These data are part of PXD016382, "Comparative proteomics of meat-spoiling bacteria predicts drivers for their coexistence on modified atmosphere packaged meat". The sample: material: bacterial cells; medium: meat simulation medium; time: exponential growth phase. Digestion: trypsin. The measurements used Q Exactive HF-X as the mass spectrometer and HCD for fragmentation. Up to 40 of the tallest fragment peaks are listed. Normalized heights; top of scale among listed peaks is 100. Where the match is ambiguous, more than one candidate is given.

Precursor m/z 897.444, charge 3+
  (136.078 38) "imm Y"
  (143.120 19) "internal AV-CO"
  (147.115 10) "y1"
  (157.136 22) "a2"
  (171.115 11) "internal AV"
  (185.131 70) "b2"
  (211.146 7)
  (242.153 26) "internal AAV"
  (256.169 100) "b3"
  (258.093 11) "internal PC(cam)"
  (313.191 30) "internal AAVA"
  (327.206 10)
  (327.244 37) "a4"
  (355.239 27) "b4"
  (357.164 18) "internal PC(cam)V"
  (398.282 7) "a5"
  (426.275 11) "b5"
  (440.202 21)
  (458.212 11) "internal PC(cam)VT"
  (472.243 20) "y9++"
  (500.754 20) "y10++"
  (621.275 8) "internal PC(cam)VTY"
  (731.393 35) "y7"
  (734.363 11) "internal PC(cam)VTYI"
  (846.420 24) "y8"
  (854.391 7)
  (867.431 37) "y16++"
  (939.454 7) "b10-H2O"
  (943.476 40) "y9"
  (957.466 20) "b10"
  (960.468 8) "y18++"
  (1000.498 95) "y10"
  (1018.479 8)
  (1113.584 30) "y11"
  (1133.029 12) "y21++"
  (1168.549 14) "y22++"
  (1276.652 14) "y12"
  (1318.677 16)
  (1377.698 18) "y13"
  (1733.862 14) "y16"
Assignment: IAAVATEDGEPC(cam)VTYIGPN(deam)GAGHYVK
Confidence: 98%
Other possibilities: none close
Modified residues: carbamidomethylation on C12 and deamidation on N19
Formula: C118H180N30O40S
Share of listed intensity explained: 93%
Backbone bonds with an ion: 14 of 25
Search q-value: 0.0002
Order taken from the database: I1-A2, T6-D8, G9-E10, P11-V13, G20-V25